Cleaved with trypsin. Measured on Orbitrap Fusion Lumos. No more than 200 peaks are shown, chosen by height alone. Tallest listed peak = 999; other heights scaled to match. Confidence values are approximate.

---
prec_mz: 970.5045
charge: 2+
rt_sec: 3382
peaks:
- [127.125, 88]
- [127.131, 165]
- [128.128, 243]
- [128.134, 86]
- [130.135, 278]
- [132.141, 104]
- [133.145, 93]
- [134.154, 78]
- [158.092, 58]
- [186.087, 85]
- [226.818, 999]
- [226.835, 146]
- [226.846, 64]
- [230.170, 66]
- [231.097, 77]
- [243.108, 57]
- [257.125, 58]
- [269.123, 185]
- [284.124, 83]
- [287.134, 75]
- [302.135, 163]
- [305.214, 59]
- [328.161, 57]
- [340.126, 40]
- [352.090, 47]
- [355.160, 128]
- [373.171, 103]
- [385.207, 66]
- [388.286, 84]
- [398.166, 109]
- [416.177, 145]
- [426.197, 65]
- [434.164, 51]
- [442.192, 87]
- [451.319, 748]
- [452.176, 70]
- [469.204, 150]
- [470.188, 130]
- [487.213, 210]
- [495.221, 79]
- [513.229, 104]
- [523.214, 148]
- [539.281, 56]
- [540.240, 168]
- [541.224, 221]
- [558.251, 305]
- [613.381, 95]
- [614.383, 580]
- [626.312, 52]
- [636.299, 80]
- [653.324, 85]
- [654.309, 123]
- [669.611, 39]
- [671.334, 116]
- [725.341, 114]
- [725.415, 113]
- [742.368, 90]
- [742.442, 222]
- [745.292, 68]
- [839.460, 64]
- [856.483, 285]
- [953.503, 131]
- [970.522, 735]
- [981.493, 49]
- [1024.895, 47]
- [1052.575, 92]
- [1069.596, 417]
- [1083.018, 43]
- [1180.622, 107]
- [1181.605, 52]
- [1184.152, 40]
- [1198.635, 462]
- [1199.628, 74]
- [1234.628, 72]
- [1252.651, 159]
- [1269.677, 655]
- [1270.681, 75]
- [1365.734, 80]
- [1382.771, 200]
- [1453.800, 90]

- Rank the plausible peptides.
  1. NATEAALAEVNNQYK[+304.2071], probability 0.99

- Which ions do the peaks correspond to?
  127.125: tag reporter | 127.131: tag reporter | 128.128: tag reporter | 128.134: tag reporter | 130.135: tag reporter | 132.141: tag reporter | 133.145: tag reporter | 134.154: tag reporter | 158.092: a2 | 186.087: b2 | 231.097: internal TE | 243.108: internal NQ | 269.123: b3-H2O | 284.124: internal ATE-H2O | 287.134: b3 | 302.135: internal ATE | 305.214: whole tag | 328.161: internal VNN | 373.171: internal ATEA | 385.207: internal EAAL | 398.166: b4-H2O | 416.177: b4 | 451.319: y1 | 469.204: b5-H2O | 470.188: b5-NH3 | 487.213: b5 | 540.240: b6-H2O | 541.224: b6-NH3 | 558.251: b6 | 614.383: y2 | 653.324: b7-H2O | 654.309: b7-NH3 | 671.334: b7 | 725.341: b8-NH3 | 725.415: y3-NH3 | 742.368: b8 | 742.442: y3 | 839.460: y4-NH3 | 856.483: y4 | 953.503: y5-NH3 | 1052.575: y6-NH3 | 1069.596: y6 | 1180.622: y7-H2O | 1181.605: y7-NH3 | 1198.635: y7 | 1199.628: y7 M+1 | 1252.651: y8-NH3 | 1269.677: y8 | 1270.681: y8 M+1 | 1365.734: y9-NH3 | 1453.800: y10

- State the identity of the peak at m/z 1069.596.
  The peak at m/z 1069.596 belongs to y6, i.e. the last 6 residues (VNNQYK), charge 1+.

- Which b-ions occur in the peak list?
  b2, b3, b4, b5, b6, b7 and b8.

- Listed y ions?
  y1, y2, y3, y4, y6, y7, y8 and y10.

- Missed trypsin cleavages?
  None present.